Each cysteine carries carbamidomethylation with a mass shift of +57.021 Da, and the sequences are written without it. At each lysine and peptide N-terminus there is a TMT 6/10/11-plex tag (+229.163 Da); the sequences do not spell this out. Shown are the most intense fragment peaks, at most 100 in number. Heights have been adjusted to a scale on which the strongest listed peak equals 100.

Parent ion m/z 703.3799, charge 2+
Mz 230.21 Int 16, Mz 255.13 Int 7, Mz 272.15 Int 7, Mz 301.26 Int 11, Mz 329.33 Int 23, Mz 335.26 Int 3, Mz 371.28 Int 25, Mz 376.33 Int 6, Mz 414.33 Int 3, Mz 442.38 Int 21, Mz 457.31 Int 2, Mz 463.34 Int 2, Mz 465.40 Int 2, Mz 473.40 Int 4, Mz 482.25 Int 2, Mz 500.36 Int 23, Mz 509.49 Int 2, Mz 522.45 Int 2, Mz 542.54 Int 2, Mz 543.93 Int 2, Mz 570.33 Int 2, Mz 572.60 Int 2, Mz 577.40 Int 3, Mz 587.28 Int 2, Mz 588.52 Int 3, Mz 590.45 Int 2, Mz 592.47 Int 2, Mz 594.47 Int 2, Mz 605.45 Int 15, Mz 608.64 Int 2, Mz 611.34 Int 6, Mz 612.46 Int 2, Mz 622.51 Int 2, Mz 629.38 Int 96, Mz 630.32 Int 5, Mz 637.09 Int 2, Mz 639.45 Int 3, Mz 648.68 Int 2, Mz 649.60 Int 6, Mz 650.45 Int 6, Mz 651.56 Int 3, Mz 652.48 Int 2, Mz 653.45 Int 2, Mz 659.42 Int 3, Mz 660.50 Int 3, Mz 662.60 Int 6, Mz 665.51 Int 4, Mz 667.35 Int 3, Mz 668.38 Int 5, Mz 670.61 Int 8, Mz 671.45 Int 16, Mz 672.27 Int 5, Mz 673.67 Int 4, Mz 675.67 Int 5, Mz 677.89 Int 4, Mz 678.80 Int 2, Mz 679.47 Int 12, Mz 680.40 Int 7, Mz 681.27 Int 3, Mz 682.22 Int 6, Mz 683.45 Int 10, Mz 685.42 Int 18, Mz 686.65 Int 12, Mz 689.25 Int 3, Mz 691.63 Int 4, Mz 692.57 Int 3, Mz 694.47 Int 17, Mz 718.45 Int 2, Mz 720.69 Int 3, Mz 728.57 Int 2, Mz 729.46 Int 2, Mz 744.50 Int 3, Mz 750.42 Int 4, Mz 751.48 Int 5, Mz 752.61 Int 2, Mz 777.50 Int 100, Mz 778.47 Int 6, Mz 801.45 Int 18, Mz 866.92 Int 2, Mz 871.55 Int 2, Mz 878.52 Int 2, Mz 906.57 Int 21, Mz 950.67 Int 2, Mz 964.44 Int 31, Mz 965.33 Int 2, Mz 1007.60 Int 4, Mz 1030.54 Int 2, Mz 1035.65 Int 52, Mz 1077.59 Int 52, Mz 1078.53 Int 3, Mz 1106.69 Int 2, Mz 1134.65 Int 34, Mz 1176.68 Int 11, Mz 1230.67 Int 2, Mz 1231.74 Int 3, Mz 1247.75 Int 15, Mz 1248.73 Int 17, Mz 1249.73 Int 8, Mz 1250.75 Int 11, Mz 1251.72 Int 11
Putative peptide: VLYGDEEVPR
Reliability: high, 99%
Alternative assignments: none found
Mods: only the fixed ones | Elemental formula: C60[13C]4H101N14[15N]O20 | Bond coverage: 9 of 9 | Organism: Homo sapiens | Measured neutral mass: 1404.745 Da | Order not shown by the fragments: none
Peak assignments: {"272.15": "y2", "371.28": "y3", "500.36": "y4", "629.38": "y5", "744.50": "y6", "801.45": "y7", "964.44": "y8", "1077.59": "y9", "329.33": "b1", "442.38": "b2", "605.45": "b3", "662.60": "b4", "777.50": "b5", "906.57": "b6", "1035.65": "b7", "1134.65": "b8", "1231.74": "b9", "611.34": "y5-H2O", "301.26": "a1", "414.33": "a2", "577.40": "a3", "878.52": "a6", "1007.60": "a7", "1106.69": "a8", "694.47": "p-H2O++", "612.46": "y5-H2O 13C", "630.32": "y5 13C", "778.47": "b5 13C", "965.33": "y8 13C", "1078.53": "y9 13C"}

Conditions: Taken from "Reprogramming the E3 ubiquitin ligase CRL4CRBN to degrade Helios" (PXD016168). Sample from Homo sapiens. Recorded for this sample: run type: fraction series; strain: Jurkat; material: cells; health: T-cell acute lymphoblastic leukemia cell line; time: 4 hours; tmt channels: vehicle (DMSO) x3, ALV1 1 µM, ALV2 1 µM; fraction: 12. Digestion: trypsin. MS2 spectra: CID, acquired on Orbitrap Fusion Lumos. Fragment masses are of low resolution, good to about 0.5 m/z.